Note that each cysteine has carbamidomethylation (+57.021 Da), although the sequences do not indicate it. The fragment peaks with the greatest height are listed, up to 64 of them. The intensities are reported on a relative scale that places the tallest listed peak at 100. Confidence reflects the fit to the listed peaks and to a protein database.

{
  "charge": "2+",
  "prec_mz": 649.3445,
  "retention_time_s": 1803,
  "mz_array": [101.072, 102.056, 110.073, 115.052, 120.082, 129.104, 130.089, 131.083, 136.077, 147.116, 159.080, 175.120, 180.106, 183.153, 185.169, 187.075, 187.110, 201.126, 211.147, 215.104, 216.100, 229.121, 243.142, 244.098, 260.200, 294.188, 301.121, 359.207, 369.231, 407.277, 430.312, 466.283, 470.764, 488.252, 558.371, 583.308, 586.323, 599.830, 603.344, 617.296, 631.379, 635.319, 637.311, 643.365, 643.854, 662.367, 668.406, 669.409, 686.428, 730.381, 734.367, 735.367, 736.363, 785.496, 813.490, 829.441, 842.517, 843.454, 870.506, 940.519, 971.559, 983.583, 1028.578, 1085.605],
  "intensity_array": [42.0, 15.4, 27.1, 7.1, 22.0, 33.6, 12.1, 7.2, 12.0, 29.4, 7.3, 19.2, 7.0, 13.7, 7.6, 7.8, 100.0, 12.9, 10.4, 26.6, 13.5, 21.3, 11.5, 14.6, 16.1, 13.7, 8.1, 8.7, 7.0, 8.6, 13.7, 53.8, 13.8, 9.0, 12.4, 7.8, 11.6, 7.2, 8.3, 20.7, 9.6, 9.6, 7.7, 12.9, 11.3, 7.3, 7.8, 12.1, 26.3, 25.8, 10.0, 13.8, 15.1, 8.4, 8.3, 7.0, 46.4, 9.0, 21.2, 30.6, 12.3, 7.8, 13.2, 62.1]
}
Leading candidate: IDEPIIEEPSR
Probability correct: 99%
Elemental formula: C56H92N14O21
Intensity explained: 16%
Bonds covered: 7 of 10
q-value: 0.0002
Termini: one end was not made by the enzyme
Fragment annotation: immonium E 102.056 | y1 175.120 | a2 201.126 | b2 229.121 | y3 359.207 | y8++ 470.764 | y4 488.252 | y5 617.296 | y6 730.381 | y8 940.519

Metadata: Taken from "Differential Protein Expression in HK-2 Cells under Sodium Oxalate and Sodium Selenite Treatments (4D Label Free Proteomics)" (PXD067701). Sample: Homo sapiens. Sample details: strain: HK-2; material: cells. Proteolytic enzyme: trypsin. Acquired on Q Exactive with HCD.